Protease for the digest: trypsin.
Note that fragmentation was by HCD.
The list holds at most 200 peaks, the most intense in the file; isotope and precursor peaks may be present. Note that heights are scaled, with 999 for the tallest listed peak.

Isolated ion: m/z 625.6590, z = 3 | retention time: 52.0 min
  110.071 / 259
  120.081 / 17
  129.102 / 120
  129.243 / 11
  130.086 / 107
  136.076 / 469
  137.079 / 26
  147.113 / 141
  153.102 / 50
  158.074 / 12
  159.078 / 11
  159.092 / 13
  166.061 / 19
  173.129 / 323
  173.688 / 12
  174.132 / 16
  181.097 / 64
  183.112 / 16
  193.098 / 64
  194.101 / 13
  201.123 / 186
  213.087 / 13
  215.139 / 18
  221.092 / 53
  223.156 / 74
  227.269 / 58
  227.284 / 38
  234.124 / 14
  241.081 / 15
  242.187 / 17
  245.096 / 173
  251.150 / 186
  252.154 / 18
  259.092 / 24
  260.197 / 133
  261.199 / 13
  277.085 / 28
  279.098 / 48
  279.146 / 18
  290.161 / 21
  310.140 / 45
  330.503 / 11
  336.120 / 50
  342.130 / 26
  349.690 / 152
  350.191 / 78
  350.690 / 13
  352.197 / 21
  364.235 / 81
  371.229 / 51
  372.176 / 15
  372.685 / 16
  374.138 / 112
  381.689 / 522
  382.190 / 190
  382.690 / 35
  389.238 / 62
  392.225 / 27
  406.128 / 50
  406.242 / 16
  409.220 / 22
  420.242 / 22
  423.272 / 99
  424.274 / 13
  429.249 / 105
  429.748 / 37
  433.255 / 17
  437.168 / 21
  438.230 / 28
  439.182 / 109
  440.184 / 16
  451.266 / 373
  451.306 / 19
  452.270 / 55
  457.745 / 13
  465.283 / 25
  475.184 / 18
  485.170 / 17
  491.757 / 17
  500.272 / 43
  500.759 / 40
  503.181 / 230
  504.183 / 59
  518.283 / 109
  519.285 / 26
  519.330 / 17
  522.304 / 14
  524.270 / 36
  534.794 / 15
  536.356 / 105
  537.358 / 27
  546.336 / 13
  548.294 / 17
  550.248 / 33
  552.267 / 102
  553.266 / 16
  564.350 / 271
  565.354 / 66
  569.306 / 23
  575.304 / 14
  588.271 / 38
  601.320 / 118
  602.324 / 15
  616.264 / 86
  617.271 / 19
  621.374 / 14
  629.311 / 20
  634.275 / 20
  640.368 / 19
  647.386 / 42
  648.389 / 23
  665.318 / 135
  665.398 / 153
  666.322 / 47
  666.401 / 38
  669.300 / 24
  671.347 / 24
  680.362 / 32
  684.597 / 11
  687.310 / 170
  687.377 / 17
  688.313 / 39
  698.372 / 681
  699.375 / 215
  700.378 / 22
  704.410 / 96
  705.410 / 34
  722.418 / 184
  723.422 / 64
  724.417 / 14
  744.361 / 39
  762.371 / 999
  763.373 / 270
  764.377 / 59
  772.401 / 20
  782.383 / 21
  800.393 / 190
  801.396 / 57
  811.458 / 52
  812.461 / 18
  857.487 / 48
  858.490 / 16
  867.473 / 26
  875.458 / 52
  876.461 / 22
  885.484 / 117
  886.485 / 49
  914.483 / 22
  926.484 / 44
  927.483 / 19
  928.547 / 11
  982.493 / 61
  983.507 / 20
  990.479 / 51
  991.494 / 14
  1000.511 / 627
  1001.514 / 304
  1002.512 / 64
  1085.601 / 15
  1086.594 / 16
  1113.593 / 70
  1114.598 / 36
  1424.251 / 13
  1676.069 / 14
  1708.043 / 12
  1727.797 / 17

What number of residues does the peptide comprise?
Its length is 16 residues.

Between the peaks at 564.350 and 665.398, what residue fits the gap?
They sit 101.048 apart, and that matches threonine (T) (residue mass 101.048).

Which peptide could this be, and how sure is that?
SLLHLTGYDLPM[Oxidation]EELK
Match probability: 0.99

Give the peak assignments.
110.07 immonium H | 129.10 y(1)-H2O | 130.09 y(1)-NH3 | 136.08 immonium Y | 137.08 immonium Y M+1 | 147.11 y(1) | 159.08 internal-TG | 173.13 a(2) | 174.13 a(2) M+1 | 183.11 b(2)-H2O | 193.10 internal-GY-CO | 194.10 internal-GY-CO M+1 | 201.12 b(2) | 215.14 internal-LT | 221.09 internal-GY | 223.16 internal-LH-CO | 241.08 internal-EE-H2O | 242.19 y(2)-H2O | 245.10 internal-PM[Oxidation] | 251.15 internal-LH | 252.15 internal-LH M+1 | 259.09 internal-EE | 260.20 y(2) | 261.20 y(2) M+1 | 277.09 internal-M[Oxidation]E | 279.10 internal-YD | 336.12 internal-GYD | 349.69 y(6)-CH4SO++ | 350.19 y(6)-CH4SO++ M+1 | 350.69 y(6)-CH4SO++ M+2 | 352.20 internal-HLT | 364.24 internal-LLH | 371.23 y(3)-H2O | 372.18 internal-EEL | 372.69 y(6)-H2O++ | 374.14 internal-PM[Oxidation]E | 381.69 y(6)++ | 382.19 y(6)++ M+1 | 382.69 y(6)++ M+2 | 389.24 y(3) | 406.13 internal-M[Oxidation]EE | 409.22 internal-HLTG | 423.27 a(4) | 424.27 a(4) M+1 | 433.26 b(4)-H2O | 437.17 internal-TGYD | 438.23 y(7)++ | 451.27 b(4) | 452.27 b(4) M+1 | 465.28 internal-LHLT | 491.76 b(9)-H2O++ | 500.27 y(4)-H2O | 500.76 b(9)++ | 503.18 internal-PM[Oxidation]EE | 504.18 internal-PM[Oxidation]EE M+1 | 518.28 y(4) | 519.29 y(4) M+1 | 536.36 a(5) | 537.36 a(5) M+1 | 546.34 b(5)-H2O | 548.29 b(10)-H2O++ | 564.35 b(5) | 565.35 b(5) M+1 | 601.32 y(5)-CH4SO | 602.32 y(5)-CH4SO M+1 | 616.26 internal-PM[Oxidation]EEL | 617.27 internal-PM[Oxidation]EEL M+1 | 647.39 b(6)-H2O | 648.39 b(6)-H2O M+1 | 665.32 y(5) | 665.40 b(6) | 666.32 y(5) M+1 | 666.40 b(6) M+1 | 698.37 y(6)-CH4SO | 699.38 y(6)-CH4SO M+1 | 700.38 y(6)-CH4SO M+2 | 704.41 b(7)-H2O | 705.41 b(7)-H2O M+1 | 722.42 b(7) | 723.42 b(7) M+1 | 744.36 y(6)-H2O | 762.37 y(6) | 763.37 y(6) M+1 | 764.38 y(6) M+2 | 811.46 y(7)-CH4SO | 812.46 y(7)-CH4SO M+1 | 857.49 a(8) | 858.49 a(8) M+1 | 867.47 b(8)-H2O | 875.46 y(7) | 876.46 y(7) M+1 | 885.48 b(8) | 886.49 b(8) M+1 | 926.48 y(8)-CH4SO | 927.48 y(8)-CH4SO M+1 | 982.49 b(9)-H2O | 990.48 y(8) | 1000.51 b(9) | 1001.51 b(9) M+1 | 1002.51 b(9) M+2 | 1085.60 a(10) | 1113.59 b(10) | 1114.60 b(10) M+1